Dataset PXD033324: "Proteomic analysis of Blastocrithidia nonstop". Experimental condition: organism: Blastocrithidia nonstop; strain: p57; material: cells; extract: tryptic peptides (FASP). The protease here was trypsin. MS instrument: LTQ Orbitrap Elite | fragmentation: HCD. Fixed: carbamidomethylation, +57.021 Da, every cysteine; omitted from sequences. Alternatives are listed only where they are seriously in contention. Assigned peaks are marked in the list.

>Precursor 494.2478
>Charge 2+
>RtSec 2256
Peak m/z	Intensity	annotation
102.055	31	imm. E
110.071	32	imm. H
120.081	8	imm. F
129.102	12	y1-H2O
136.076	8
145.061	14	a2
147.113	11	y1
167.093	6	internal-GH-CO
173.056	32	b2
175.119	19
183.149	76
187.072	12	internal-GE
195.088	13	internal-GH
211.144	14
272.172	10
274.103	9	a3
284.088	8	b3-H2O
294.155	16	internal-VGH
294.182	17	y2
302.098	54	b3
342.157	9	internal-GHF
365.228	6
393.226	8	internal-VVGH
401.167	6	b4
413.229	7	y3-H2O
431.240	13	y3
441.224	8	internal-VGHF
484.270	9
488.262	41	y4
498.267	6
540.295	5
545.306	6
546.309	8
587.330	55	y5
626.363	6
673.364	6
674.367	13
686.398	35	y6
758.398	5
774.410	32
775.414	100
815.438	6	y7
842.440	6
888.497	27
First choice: DGEVVGHFK
Chance of being right: 99%
Chemical formula: C44H66N12O14; Calculated mass: 986.4821 Da; Precursor mass error: -1.1 ppm; Bond coverage: 7 of 8; Measured neutral mass: 986.481 Da